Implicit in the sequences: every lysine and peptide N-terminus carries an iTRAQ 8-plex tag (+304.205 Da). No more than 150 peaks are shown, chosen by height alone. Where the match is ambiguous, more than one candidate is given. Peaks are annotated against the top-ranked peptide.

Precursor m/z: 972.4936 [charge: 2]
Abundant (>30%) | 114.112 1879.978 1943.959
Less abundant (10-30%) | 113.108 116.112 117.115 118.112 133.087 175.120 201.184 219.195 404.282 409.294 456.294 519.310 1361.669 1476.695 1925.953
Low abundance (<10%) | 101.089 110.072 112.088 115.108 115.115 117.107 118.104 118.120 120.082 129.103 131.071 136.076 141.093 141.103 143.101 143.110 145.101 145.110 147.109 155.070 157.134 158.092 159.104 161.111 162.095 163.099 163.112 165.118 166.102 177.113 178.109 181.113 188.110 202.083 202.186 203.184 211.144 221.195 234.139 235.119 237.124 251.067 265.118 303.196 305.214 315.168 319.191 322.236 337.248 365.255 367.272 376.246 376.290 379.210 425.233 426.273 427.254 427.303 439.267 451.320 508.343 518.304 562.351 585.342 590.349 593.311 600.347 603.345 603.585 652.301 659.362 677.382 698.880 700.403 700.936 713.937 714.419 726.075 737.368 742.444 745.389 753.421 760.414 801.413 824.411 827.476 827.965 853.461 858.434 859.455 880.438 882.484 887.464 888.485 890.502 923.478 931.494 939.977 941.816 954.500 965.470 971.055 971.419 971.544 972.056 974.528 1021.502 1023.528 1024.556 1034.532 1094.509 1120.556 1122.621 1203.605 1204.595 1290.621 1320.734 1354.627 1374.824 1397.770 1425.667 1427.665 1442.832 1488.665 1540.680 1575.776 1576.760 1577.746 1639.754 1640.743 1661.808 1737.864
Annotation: 112.088 Imm-R-NH3, 113.108 reporter, 114.112 reporter, 115.108 reporter, 115.115 reporter, 116.112 reporter, 117.107 reporter, 117.115 reporter, 118.104 reporter, 118.112 reporter, 118.120 reporter, 136.076 Imm-Y, 158.092 y1-NH3, 175.120 y1, 305.214 intact tag, 376.290 a1, 404.282 b1, 439.267 y4-NH3, 456.294 y4, 519.310 b2, 562.351 a3, 585.342 y5, 590.349 b3, 659.362 b4-H2O, 677.382 b4, 760.414 b5-CH4SO, 801.413 y7, 824.411 b5, 858.434 y8, 923.478 b6, 1021.502 y9, 1120.556 y10, 1203.605 y11-CH4SO, 1354.627 y12, 1361.669 y13-CH4SO, 1425.667 y13, 1476.695 y14-CH4SO, 1488.665 b11, 1540.680 y14
Interpretation: VDASM(+15.99)VYGSEEPLAR [90%]
PTMs: oxidation on M5
Molecular formula: C76[13C]7H134N21[15N]O29S
Cleavages seen: 11 of 14
Protein match: Myeloperoxidase (MPO, P05164)
Protein's organism: Homo sapiens
Observed mass: 1942.973 Da

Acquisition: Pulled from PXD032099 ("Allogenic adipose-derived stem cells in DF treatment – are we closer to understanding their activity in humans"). This one is from Homo sapiens. Experimental condition: material: wound scraping; clinical group: neuropathic diabetic foot ulcer. Proteins were cut into peptides with trypsin. Instrument of acquisition: Q Exactive. The peak lists were processed by MaxQuant, which moves fragments of known charge to their 1+ m/z.